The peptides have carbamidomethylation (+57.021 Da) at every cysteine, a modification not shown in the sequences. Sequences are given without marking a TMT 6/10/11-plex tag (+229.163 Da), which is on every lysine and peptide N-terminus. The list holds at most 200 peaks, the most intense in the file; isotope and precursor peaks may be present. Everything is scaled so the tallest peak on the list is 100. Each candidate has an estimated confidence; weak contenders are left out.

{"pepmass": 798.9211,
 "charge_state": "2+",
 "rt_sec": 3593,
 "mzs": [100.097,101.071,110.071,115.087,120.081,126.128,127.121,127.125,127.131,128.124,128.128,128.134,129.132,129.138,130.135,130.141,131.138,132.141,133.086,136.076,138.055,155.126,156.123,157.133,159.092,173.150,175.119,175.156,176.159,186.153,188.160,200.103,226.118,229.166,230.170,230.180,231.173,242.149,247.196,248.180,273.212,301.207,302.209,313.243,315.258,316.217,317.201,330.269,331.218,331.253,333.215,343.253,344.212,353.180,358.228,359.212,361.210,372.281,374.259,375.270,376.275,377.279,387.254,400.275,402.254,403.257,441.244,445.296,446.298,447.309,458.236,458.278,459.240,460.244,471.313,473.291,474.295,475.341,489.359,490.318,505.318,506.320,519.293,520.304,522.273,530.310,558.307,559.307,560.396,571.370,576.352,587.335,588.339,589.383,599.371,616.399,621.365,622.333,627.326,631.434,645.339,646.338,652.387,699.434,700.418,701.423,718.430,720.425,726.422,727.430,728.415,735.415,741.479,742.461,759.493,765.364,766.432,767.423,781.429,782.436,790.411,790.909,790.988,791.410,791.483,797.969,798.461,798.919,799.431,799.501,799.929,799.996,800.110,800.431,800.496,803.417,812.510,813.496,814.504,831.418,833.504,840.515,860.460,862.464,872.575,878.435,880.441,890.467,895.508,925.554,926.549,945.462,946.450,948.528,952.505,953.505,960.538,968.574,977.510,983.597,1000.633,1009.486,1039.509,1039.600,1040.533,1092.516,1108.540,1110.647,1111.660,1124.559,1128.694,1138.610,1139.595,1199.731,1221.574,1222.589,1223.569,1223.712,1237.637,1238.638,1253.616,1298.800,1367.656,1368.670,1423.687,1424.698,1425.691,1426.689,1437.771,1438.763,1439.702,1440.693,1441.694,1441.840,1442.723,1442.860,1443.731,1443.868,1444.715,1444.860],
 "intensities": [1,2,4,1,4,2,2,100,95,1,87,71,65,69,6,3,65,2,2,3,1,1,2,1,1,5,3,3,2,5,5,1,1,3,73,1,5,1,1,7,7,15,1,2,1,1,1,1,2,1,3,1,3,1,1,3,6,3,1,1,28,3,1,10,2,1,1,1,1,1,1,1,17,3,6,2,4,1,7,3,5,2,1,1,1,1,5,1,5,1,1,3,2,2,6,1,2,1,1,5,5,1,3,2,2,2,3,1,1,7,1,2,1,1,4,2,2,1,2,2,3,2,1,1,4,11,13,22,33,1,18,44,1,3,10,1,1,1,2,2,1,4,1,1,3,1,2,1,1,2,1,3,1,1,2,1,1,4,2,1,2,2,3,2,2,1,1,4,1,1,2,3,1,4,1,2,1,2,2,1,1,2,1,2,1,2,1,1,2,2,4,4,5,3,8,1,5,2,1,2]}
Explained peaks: 376.275 [y1 +K], 505.318 [y2 +E], 652.387 [y3 +F], 766.432 [y4 +N], 952.505 [y5 +W], 1138.610 [y7 +VS], 627.326 [y8^2 +D], 344.212 [b1 +N], 459.240 [b2 +D], 558.307 [b3 +V], 645.339 [b4 +S], 831.418 [b5 +W], 945.462 [b6 +N], 1221.574 [b8 +FE], 316.217 [a1], 530.310 [a3], 790.411 [precursor-NH3^2], 798.919 [precursor^2], 120.081 [imm F], 159.092 [imm W], 230.170 [intact tag], 126.128 [reporter ion], 127.121 [reporter ion], 127.125 [reporter ion], 127.131 [reporter ion], 128.124 [reporter ion], 128.128 [reporter ion], 128.134 [reporter ion], 129.132 [reporter ion], 129.138 [reporter ion], 130.135 [reporter ion], 130.141 [reporter ion], 131.138 [reporter ion], 132.141 [reporter ion M+1], 231.173 [intact tag M+1], 377.279 [y1 M+1], 460.244 [b2 M+1], 506.320 [y2 M+1], 559.307 [b3 M+1], 646.338 [b4 M+1], 790.909 [precursor-NH3^2 M+1], 791.410 [precursor-NH3^2 M+2], 953.505 [y5 M+1]
Possible sequences: {"NDVSWNFEK": "almost certain"}
Elemental formula: C67[13C]8H111N15[15N]2O21 | Precursor error: -4.6 ppm | Share of listed intensity explained: 62% | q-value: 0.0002 | Measured neutral mass: 1595.828 Da | Stretches of unproven order: none
Likely co-fragmented peptide: ATANIIFEEK (2+, m/z 797.46): 402.254 [b2], 473.291 [b3], 587.335 [b4], 700.418 [b5], 781.429 [y4]

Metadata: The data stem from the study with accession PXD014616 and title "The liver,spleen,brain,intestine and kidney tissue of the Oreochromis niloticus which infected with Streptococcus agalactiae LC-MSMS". The sample material stems from Oreochromis niloticus niloticus. Protein digestion was performed with trypsin. Acquisition details: instrument Q Exactive, fragmentation HCD.